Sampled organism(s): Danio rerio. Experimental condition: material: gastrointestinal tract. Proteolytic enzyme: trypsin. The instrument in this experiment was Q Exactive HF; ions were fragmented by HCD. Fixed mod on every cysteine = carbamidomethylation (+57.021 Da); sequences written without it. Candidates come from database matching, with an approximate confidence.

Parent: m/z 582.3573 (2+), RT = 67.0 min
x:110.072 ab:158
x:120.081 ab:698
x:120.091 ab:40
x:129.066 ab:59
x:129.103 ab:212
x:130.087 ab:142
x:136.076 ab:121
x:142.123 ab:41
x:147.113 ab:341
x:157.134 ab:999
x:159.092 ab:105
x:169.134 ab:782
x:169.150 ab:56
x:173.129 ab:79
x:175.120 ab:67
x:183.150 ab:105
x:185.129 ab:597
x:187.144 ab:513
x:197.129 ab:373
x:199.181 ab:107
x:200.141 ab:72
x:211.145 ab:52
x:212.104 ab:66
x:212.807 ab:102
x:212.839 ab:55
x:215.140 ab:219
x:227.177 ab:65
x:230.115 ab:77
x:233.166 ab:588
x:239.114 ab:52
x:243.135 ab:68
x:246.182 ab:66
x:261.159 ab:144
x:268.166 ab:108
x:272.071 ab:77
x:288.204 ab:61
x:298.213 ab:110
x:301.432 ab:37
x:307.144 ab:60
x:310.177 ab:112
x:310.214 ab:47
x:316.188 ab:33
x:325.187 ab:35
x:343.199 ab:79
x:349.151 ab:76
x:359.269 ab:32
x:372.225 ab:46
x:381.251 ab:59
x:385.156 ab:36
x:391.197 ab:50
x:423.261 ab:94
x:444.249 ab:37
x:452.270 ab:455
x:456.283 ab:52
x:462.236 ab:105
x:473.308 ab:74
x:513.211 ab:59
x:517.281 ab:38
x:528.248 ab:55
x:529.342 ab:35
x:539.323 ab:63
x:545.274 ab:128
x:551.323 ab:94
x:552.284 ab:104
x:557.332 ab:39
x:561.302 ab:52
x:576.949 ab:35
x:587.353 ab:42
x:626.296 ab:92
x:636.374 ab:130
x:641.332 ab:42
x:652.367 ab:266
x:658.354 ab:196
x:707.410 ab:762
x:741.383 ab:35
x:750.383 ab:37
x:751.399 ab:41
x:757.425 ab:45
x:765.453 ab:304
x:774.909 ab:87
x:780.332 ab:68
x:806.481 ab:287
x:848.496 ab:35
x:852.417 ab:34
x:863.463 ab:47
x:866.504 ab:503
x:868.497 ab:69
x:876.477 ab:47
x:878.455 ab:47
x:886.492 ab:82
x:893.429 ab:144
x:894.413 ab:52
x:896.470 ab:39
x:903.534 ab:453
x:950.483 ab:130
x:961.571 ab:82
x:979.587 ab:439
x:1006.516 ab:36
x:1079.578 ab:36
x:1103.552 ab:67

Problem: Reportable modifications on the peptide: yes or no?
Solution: Negative.

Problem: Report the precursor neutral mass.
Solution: Take the m/z, subtract 1.00728, multiply what remains by 2, and you get 1162.700 Da.

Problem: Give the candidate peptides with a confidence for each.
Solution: AILTLTQLYK
Estimated probability: 99%

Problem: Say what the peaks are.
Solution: y1 147.11; y2 310.18; y3 423.26; y4 551.32; y5 652.37; y6 765.45; y7 866.50; y8 979.59; b2 185.13; b3 298.21; y1-H2O 129.10; y1-NH3 130.09; y7-H2O 848.50; y8-H2O 961.57; b4-H2O 381.25; a2 157.13; int TLT 316.19; int LTQ-H2O 325.19; int LTQ 343.20; int TLTQ 444.25; int LTQL 456.28; imm Y 136.08

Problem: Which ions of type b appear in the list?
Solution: b2 and b3.

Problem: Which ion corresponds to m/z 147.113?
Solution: The signal at m/z 147.113 corresponds to y1, namely the last residue (K), charge 1+.

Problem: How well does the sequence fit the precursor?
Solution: The calculated m/z comes out at 582.3554, for an error of +3.3 ppm.